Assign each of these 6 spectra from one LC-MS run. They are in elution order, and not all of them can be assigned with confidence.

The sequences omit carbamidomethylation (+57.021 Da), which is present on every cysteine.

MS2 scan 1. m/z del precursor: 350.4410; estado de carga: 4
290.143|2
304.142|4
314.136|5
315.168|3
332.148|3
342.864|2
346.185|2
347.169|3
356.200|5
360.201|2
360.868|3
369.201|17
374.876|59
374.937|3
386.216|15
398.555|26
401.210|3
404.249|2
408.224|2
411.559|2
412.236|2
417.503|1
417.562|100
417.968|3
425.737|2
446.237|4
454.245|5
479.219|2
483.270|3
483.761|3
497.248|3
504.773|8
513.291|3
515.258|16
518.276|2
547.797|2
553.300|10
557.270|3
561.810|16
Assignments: no assignments
Shortlist: unidentified

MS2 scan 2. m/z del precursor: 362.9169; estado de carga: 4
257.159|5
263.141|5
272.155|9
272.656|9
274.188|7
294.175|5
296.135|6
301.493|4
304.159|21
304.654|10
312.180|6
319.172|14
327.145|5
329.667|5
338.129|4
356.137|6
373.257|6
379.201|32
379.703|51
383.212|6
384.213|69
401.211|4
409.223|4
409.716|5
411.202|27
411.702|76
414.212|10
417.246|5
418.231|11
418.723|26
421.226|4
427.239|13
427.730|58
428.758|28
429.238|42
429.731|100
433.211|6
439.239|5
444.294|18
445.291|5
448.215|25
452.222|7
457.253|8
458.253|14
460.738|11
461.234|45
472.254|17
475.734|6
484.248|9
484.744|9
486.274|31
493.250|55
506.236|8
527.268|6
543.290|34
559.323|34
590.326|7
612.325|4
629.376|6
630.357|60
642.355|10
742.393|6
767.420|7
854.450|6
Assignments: no assignments
Shortlist: no confident match
Some peaks fit a peptide that may have been co-isolated: SRLDAVEGSR (3+, m/z 363.86): 319.172 -> y3 | 448.215 -> y4 | 472.254 -> b4 | 543.290 -> b5 | 642.355 -> b6

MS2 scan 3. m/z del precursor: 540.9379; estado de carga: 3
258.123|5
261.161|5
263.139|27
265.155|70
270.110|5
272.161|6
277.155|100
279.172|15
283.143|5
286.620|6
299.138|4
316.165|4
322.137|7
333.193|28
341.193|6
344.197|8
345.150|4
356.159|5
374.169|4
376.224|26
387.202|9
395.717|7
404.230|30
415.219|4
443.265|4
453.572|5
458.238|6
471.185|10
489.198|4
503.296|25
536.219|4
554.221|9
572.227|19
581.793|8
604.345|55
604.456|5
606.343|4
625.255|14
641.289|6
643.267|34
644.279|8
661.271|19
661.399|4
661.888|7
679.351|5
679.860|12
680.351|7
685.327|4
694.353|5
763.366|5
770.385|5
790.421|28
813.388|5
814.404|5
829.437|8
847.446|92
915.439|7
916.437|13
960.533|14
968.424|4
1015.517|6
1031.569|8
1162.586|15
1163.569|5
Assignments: no assignments
Shortlist: unassigned

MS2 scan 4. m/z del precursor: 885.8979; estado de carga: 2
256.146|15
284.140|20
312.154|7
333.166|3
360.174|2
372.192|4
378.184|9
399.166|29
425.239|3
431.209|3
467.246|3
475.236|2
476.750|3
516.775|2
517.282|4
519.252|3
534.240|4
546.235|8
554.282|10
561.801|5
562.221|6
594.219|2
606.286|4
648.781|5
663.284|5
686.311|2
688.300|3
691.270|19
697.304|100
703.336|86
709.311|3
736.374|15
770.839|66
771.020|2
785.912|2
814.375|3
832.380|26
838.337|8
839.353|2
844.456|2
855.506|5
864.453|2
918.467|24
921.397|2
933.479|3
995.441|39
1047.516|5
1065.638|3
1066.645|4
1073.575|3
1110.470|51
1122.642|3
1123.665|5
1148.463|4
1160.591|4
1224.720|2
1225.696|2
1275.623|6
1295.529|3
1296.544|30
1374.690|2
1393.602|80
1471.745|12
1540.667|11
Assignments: no assignments
Shortlist: no peptide assigned
Some peaks fit a peptide that may have been co-isolated: EAVPVDLEPLGNDQFK (2+, m/z 885.95): 918.467 -> y8 | 1047.516 -> y9 | 1160.591 -> y10 | 1275.623 -> y11 | 1374.690 -> y12 | 1471.745 -> y13

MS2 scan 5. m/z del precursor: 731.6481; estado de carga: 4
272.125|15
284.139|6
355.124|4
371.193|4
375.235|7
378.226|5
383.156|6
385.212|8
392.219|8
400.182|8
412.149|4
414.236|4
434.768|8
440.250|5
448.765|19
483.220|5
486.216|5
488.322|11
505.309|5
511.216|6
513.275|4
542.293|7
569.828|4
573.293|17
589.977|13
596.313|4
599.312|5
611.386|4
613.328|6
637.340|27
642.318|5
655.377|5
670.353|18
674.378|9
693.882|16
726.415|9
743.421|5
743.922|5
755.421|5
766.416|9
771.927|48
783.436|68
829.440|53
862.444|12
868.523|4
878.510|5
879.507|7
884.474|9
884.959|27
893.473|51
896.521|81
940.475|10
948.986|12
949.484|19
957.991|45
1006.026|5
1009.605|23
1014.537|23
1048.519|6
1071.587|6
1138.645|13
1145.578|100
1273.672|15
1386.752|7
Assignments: no assignments
Shortlist: no reliable match

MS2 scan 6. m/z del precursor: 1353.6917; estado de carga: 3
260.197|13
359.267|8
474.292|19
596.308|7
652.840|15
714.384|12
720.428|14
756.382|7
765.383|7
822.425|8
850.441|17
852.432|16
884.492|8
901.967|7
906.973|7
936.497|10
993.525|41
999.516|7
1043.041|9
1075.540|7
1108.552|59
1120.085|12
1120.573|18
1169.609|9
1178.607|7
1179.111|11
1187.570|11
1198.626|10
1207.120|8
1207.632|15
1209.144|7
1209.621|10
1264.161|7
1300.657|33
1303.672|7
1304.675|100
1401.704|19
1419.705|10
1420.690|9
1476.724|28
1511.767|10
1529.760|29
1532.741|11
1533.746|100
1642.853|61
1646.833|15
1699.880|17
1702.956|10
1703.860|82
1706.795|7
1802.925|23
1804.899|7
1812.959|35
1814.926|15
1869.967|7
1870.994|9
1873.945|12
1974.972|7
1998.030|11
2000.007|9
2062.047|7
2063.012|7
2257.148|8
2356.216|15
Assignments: 260.197 -> y2 +LK | 359.267 -> y3 +V | 474.292 -> y4 +D | 720.428 -> y6 +FV | 936.497 -> y8 +TD | 993.525 -> y9 +G | 1303.672 -> y12 +PVN | 1532.741 -> y15 +GGD | 1187.570 -> b11 | 1300.657 -> b12 +L | 1401.704 -> b13 +T | 1529.760 -> b14 +Q | 765.383 -> b14^2 | 1642.853 -> b15 +L | 1699.880 -> b16 +G | 850.441 -> b16^2 | 1812.959 -> b17 +L | 906.973 -> b17^2 | 1869.967 -> b18 +G | 1998.030 -> b19 +Q | 999.516 -> b19^2 | 1043.041 -> b20^2 +S | 2257.148 -> b22 +TA | 2356.216 -> b23 +V | 1178.607 -> b23^2 | 1207.120 -> b24^2 +G | 1511.767 -> b14-H2O | 756.382 -> b14-H2O^2 | 1120.085 -> b22-H2O^2 | 1120.573 -> b22-NH3^2 | 1169.609 -> b23-H2O^2 | 1198.626 -> b24-NH3^2 | 1179.111 -> b23^2 isotope | 1207.632 -> b24^2 isotope | 1304.675 -> y12 isotope | 1533.746 -> y15 isotope
Shortlist:
- SGTLTYEAVHQLTQLGLGQSTAVGIGGDPVNGTDFVDVLK at M+1 (strong, 90%)
Chemical formula: C178H285N47O61
Order not shown by the fragments: S1-Q11, T21-A22, G26-D28, P29-N31, T33-D34, F35-V36, L39-K40

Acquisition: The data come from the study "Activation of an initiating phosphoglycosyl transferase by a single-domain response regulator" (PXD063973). The sample under study is from Myxococcus xanthus DK 1622. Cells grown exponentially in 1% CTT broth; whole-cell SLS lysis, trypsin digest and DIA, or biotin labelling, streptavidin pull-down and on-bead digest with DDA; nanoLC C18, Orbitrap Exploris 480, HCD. Experimental condition: strain: DK1622 background; material: cells. enzyme=trypsin. Tandem mass spectra were obtained on Orbitrap Exploris 480 by means of HCD fragmentation.